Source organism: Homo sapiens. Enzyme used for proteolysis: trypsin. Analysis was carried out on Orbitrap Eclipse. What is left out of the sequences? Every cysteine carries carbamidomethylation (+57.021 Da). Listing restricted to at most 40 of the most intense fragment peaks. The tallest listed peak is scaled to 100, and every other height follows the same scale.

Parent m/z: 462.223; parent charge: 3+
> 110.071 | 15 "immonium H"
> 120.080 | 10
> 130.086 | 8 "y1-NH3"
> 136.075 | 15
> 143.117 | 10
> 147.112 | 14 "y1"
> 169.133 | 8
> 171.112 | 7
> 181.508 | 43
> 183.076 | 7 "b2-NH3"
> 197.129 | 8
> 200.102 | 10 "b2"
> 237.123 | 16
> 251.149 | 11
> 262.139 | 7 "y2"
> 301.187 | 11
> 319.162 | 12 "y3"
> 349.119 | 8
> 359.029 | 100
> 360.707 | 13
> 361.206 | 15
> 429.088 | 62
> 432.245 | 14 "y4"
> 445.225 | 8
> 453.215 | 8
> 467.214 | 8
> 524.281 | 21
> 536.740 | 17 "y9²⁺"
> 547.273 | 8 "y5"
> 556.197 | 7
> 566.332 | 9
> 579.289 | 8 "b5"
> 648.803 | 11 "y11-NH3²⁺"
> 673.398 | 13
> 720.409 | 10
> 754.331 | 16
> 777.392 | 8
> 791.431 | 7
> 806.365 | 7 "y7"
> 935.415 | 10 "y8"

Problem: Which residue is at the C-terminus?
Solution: K, lysine.

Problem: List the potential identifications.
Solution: AQIHEMQDLGDK - secure